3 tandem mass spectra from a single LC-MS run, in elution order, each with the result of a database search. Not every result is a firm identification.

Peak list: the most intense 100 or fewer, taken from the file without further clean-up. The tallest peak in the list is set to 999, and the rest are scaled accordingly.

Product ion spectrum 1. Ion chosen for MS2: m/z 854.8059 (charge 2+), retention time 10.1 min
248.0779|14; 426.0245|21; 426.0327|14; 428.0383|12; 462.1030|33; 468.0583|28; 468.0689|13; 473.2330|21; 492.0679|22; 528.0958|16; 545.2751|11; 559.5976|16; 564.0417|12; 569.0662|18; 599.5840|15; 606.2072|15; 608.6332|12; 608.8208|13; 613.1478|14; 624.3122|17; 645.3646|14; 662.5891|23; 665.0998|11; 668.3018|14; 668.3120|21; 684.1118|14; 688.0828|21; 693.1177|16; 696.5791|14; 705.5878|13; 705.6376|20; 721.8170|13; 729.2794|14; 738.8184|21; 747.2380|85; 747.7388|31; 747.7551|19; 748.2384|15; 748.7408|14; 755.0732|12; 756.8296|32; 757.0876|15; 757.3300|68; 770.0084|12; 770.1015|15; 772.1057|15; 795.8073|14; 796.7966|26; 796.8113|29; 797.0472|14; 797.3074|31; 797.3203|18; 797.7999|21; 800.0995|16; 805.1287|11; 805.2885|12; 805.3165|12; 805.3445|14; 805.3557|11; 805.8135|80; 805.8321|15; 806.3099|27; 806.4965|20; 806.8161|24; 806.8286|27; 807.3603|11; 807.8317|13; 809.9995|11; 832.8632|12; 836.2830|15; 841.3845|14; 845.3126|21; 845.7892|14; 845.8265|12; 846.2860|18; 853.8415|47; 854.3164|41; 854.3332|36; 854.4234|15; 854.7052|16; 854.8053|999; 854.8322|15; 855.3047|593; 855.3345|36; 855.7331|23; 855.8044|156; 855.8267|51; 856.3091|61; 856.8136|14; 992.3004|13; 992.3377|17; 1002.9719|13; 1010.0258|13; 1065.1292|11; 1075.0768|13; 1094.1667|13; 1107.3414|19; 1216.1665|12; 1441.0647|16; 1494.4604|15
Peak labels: 473.23 is y5; 606.21 is y11-H3PO4++; 747.24 is y13++; 747.74 is y13++ isotope; 748.24 is y13++ 2nd isotope; 748.74 is y13++ 3rd isotope; 805.81 is precursor-H3PO4++; 806.31 is precursor-H3PO4++ isotope; 806.82 is precursor-H3PO4++ 2nd isotope; 845.79 is precursor-H2O++; 846.29 is precursor-NH3++; 854.81 is precursor++; 855.30 is precursor++ isotope; 855.80 is precursor++ 2nd isotope; 856.31 is precursor++ 3rd isotope; 992.30 is b8
Putative peptide: SKPSS(ph)S(ph)EEDEGPGDK, weak; else SKPS(ph)SS(ph)EEDEGPGDK, very weak; else SKPS(ph)S(ph)SEEDEGPGDK, very weak
Same sequence; the site is what is uncertain.
Protein match: DNA repair protein complementing XP-C cells (XPC, Q01831)
Precursor neutral mass: 1707.597 Da

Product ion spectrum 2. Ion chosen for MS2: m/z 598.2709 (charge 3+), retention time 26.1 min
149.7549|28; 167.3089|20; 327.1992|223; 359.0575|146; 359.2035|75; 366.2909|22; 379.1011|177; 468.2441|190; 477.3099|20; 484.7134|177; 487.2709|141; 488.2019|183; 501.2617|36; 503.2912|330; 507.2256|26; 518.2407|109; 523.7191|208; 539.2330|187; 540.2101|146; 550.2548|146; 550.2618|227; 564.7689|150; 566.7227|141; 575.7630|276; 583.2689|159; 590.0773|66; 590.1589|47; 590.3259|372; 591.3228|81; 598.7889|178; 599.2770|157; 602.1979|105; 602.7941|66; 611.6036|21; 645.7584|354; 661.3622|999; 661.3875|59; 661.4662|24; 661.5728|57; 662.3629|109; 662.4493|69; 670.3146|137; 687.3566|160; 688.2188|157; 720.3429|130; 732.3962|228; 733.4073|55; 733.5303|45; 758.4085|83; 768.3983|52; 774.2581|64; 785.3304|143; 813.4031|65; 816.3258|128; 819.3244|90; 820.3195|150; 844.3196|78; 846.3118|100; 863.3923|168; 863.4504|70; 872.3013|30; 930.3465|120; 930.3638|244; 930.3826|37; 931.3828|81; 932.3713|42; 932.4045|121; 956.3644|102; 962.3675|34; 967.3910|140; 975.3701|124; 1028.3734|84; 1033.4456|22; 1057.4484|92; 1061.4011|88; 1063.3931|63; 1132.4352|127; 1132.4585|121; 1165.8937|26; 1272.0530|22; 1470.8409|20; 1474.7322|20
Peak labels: 468.24 is b4-NH3; 503.29 is y4; 566.72 is b9++; 590.33 is y5; 645.76 is b11++; 661.36 is y6; 670.31 is b6-NH3; 732.40 is y7; 863.45 is y8; 930.36 is b7; 1061.40 is b8; 1132.44 is b9
Putative peptide: NKLESDY(ph)MAASSQLR, strong
Protein match: Structural maintenance of chromosomes protein 5 (SMC5, Q8IY18)
Precursor neutral mass: 1791.791 Da
Order not fixed by the main ion series: N1-Y7, S12-R15

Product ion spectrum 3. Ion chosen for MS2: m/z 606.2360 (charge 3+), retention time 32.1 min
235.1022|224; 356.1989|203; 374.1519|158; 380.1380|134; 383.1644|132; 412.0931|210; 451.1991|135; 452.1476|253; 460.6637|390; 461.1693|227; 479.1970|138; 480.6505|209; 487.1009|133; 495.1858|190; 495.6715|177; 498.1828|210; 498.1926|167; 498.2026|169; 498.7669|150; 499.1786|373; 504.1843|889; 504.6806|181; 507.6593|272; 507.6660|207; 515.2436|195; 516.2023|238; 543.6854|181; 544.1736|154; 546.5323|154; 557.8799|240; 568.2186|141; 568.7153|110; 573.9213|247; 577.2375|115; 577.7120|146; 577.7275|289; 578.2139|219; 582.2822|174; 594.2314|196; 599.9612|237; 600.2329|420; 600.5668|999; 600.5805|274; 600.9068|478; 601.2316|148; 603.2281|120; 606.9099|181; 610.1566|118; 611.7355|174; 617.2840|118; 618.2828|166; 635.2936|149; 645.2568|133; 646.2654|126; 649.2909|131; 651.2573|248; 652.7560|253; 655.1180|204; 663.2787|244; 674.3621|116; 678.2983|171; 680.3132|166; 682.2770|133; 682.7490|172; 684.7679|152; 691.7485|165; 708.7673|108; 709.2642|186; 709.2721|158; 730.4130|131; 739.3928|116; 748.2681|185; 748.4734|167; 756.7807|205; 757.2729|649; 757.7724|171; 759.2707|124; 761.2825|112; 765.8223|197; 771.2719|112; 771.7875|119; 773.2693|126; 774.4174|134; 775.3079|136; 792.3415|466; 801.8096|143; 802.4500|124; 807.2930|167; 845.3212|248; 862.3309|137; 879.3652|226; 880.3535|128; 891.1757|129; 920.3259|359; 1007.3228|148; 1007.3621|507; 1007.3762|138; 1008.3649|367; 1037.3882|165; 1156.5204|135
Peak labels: 383.16 is b4-H2O; 452.15 is y6-NH3++; 460.66 is y6++; 461.17 is y6++ isotope; 495.19 is y7-H2O++; 495.67 is y7-NH3++; 498.19 is b5-H2O; 499.18 is b5-NH3; 504.18 is y7++; 516.20 is b5; 577.71 is y8++; 600.23 is precursor-H2O+++; 600.57 is precursor-NH3+++; 600.91 is precursor-NH3+++ isotope; 645.26 is b6-H2O; 651.26 is y9++; 663.28 is b6; 708.77 is y10++; 709.27 is y10++ isotope; 756.78 is y11-H2O++; 757.27 is y5; 792.34 is b7-H2O; 879.37 is b8-H2O; 880.35 is b8-NH3; 920.33 is y6; 1007.36 is y7; 1008.36 is y7 isotope
Putative peptide: QSANDFFSYY(ph)DSHR, very strong
Protein match: Nuclear pore complex protein Nup205 (NUP205, Q92621)
Precursor neutral mass: 1815.686 Da
Order not fixed by the main ion series: Q1-N4, Y10-R14

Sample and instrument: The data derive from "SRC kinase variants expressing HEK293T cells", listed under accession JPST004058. Sample organism: Homo sapiens. Proteolysis: trypsin.